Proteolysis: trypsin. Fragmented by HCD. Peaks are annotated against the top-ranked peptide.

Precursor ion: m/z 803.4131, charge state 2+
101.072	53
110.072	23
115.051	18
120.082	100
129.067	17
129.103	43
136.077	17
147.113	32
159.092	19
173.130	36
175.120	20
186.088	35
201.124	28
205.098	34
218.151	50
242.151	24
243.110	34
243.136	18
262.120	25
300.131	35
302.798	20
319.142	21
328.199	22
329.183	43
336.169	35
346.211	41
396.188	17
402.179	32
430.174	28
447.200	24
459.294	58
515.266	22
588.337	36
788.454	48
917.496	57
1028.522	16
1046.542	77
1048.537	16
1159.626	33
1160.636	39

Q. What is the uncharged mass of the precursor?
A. Using (m/z − 1.00728) × 2, the mass is 1604.812 Da.

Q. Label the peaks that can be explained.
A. 147.11 = y_1; 218.15 = y_2; 346.21 = y_3; 459.29 = y_4; 588.34 = y_5; 788.45 = y_7; 917.50 = y_8; 1046.54 = y_9; 1159.63 = y_10; 205.10 = b_2; 262.12 = b_3; 319.14 = b_4; 447.20 = b_5; 129.10 = y_1-18; 201.12 = y_2-17; 328.20 = y_3-18; 329.18 = y_3-17; 1028.52 = y_9-18; 515.27 = y_9-17^2+; 430.17 = b_5-17; 115.05 = int(GG); 186.09 = int(GQ); 242.15 = int(QL); 243.11 = int(GGQ); 243.14 = int(LE); 300.13 = int(GGGQ); 101.07 = Q immonium; 120.08 = F immonium; 1160.64 = y_10 13C

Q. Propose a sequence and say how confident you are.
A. FGGGQLEESLELQAK, probability 99%

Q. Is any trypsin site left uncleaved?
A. Zero missed sites.

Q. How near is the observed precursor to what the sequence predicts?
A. The calculated m/z equals 803.4096; accordingly, the error equals +4.4 ppm.